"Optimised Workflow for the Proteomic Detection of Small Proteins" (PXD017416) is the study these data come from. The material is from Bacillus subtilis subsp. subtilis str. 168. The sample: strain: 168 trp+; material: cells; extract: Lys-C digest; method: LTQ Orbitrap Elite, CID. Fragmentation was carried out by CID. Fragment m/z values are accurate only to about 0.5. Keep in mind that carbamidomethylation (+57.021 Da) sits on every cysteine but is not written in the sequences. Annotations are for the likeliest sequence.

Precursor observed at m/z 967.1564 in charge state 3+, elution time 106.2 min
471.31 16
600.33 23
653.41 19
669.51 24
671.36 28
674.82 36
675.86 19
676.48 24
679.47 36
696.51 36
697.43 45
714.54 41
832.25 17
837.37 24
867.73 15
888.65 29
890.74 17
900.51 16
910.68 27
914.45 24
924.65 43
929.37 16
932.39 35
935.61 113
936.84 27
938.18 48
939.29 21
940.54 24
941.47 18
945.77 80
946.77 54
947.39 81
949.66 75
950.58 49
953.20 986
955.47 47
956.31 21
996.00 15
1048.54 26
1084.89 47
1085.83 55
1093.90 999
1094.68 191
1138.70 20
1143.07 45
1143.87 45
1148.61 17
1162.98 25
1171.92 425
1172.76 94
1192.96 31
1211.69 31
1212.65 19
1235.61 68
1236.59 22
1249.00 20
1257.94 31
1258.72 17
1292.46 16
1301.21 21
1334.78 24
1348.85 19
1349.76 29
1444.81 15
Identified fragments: y10 1048.54; y11 1211.69; y16++ 888.65; y17++ 938.18; y20++ 1093.90; y22++ 1171.92; y23++ 1235.61; b7 714.54; b9 910.68; b13++ 676.48; y11 M+1 1212.65
Assignment: (+43.01)-LGESKGVPVDVINTVHYGTCNGAEVLK (prob. 0.85)
Elemental formula: C125H203N35O42S; Monoisotopic mass: 2898.4546 Da; Cleavages seen: 9 of 26; From protein: Lichenan-specific phosphotransferase enzyme IIB component (licB, P46318); Protein positions: 67-93; Species: Bacillus subtilis; Precursor neutral mass: 2898.447 Da; Stretches of unproven order: L1-S4, G6-V7, P8-V9, I12-N13, T14-H16, G18-K27